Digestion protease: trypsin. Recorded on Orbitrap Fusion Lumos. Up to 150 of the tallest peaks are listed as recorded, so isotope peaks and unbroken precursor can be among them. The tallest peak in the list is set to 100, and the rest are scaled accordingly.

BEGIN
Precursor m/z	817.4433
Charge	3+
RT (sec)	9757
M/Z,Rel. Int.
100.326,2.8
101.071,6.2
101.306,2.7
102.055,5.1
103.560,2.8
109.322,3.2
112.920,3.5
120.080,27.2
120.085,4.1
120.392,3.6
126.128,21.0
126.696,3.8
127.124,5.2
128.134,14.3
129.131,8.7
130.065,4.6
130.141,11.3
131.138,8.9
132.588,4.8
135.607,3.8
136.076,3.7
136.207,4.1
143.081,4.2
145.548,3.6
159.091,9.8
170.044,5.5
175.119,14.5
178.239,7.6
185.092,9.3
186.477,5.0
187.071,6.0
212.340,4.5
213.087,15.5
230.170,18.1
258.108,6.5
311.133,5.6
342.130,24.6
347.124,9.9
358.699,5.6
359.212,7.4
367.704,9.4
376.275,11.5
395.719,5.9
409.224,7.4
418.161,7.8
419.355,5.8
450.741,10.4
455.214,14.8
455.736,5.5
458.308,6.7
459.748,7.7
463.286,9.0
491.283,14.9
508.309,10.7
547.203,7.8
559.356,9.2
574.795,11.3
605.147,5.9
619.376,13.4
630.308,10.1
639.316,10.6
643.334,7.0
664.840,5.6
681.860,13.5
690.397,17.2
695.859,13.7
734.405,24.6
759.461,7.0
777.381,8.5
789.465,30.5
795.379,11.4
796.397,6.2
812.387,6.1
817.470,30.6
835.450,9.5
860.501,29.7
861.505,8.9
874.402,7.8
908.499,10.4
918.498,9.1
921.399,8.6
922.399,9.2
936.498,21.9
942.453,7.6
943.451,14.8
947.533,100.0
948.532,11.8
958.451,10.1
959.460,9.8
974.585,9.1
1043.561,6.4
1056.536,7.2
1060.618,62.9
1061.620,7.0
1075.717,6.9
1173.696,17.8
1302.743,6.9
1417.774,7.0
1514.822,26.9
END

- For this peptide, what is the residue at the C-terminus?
  Arginine, written R.

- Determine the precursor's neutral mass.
  2449.308 Da = 3 × (m/z − 1.00728).

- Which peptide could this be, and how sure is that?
  GGFK[TMT6plex]DTTPDELLSAVMTAVLR 99%

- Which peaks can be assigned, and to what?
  [(947.533, "y9"), (1060.618, "y10"), (789.465, "y7"), (860.501, "y8"), (120.080, "immonium F"), (1514.822, "y14"), (342.130, "internal PDE"), (734.405, "b5"), (936.498, "b7"), (126.128, "tag reporter"), (230.170, "tag ion"), (1173.696, "y11"), (690.397, "y6"), (213.087, "internal PD"), (455.214, "internal PDEL"), (175.119, "y1"), (128.134, "tag reporter"), (695.859, "b11^2+"), (619.376, "b4"), (948.532, "y9 isotope"), (574.795, "b9^2+"), (130.141, "tag reporter"), (639.316, "b10^2+"), (908.499, "a7"), (630.308, "b10-H2O^2+"), (835.450, "b6"), (367.704, "b5^2+"), (185.092, "internal PD-CO"), (559.356, "y5"), (131.138, "tag reporter"), (861.505, "y8 isotope"), (129.131, "tag reporter"), (459.748, "b7-H2O^2+"), (409.224, "b6-H2O^2+"), (1061.620, "y10 isotope"), (1417.774, "y13"), (1302.743, "y12"), (458.308, "y4"), (358.699, "b5-H2O^2+"), (127.124, "tag reporter"), (102.055, "immonium E")]

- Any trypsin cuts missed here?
  The enzyme failed to cut after K4, giving a count of 1.

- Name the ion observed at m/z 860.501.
  For m/z 860.501, the assignment is y8: the last 8 residues (AVMTAVLR), charge 1+.

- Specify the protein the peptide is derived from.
  acetyl-CoA C-acetyltransferase (ACAA1, A0ABI7WP29), residues 56 to 76.

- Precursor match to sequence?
  The m/z calculates to 817.4436, so the error is -0.4 ppm.